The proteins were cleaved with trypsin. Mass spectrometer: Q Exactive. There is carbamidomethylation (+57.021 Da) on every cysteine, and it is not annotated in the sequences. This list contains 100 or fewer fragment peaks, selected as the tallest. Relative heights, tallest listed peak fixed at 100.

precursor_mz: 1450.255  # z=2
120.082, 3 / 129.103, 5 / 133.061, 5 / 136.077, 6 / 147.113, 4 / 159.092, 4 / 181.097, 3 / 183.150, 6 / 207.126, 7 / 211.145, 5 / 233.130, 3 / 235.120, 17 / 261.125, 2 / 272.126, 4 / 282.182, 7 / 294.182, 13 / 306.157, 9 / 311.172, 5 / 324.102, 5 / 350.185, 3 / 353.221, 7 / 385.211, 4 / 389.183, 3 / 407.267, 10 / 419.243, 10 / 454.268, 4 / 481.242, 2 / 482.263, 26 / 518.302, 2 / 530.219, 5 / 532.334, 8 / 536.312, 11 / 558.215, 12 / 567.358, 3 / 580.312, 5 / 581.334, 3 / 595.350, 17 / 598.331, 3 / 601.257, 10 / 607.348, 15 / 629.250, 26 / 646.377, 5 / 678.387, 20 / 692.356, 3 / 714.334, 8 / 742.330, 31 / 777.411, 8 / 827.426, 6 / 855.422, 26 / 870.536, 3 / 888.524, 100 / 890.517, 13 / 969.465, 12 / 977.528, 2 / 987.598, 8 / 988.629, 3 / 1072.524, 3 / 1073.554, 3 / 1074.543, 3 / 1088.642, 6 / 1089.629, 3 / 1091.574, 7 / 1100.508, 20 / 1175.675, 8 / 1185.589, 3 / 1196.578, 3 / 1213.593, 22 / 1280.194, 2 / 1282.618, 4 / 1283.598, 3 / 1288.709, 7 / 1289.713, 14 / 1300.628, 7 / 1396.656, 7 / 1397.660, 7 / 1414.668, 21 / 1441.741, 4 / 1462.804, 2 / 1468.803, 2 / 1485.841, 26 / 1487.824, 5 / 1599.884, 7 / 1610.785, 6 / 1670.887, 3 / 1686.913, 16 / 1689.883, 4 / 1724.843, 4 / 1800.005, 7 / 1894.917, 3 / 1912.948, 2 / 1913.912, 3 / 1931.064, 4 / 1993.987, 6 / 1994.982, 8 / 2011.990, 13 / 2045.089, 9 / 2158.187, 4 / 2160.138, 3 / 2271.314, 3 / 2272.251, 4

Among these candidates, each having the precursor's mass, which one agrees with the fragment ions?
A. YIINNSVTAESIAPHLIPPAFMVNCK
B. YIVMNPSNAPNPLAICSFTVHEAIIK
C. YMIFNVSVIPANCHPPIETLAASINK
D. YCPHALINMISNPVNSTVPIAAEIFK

Select D (YCPHALINMISNPVNSTVPIAAEIFK). How many b and y ions match? 2 for A, 2 for B, 3 for C and 32 for D.

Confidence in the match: 0.99
Annotation: 147.11 y1, 294.18 y2, 407.27 y3, 536.31 y4, 607.35 y5, 678.39 y6, 888.52 y8, 987.60 y9, 1088.64 y10, 1175.68 y11, 1289.71 y12, 1485.84 y14, 1599.88 y15, 1686.91 y16, 1800.01 y17, 1931.06 y18, 2045.09 y19, 2158.19 y20, 1288.71 y24²⁺, 324.10 b2, 558.22 b4, 629.25 b5, 742.33 b6, 855.42 b7, 969.47 b8, 1100.51 b9, 1213.59 b10, 1300.63 b11, 1414.67 b12, 1610.79 b14, 1724.84 b15, 2011.99 b18, 129.10 y1-H2O, 518.30 y4-H2O, 1468.80 y14-NH3, 1280.19 y24-NH3²⁺, 1196.58 b10-NH3, 1282.62 b11-H2O, 1283.60 b11-NH3, 1396.66 b12-H2O, 1894.92 b17-H2O, 1993.99 b18-H2O, 1994.98 b18-NH3, 530.22 a4, 601.26 a5, 827.43 a7, 1441.74 precursor-NH3²⁺, 183.15 internal PI-CO, 207.13 internal PH-CO, 211.15 internal PI, 235.12 internal PH, 272.13 internal AAE, 282.18 internal PIA, 306.16 internal PHA, 311.17 internal NPV, 353.22 internal PIAA, 385.21 internal STVP, 419.24 internal PHAL, 482.26 internal PIAAE, 595.35 internal PIAAEI, 120.08 immonium F, 136.08 immonium Y, 1397.66 b12-H2O isotope